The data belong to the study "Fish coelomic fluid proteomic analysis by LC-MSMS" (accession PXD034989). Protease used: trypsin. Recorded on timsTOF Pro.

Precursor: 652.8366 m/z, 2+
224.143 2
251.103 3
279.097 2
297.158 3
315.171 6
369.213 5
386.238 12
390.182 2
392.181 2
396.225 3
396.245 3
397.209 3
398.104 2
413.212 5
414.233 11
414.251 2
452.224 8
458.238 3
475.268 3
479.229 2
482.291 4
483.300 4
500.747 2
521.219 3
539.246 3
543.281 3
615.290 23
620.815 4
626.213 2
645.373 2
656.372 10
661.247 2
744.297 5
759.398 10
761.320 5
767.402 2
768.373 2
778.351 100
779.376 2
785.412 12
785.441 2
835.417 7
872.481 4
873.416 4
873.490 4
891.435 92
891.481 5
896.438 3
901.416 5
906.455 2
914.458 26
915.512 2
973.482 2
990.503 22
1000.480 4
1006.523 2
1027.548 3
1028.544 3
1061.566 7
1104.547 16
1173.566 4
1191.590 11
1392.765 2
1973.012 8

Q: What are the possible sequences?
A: {"LSNVIYYNYR": "almost certain, 99%"}

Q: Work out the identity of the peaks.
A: b3-H2O = 297.158, a4 = 386.238, b4-H2O = 396.225, b4-NH3 = 397.209, b4 = 414.233, y3 = 452.224, y4 = 615.290, y5-NH3 = 761.320, y5 = 778.351, y6 = 891.435, y7-NH3 = 973.482, y7 = 990.503, y8 = 1104.547, y9-H2O = 1173.566
Probable second peptide in the scan: DYIEELQGNPK/2 at m/z 653.32, with b2 = 279.097, b3 = 392.181, y6 = 656.372, y7 = 785.412, y8 = 914.458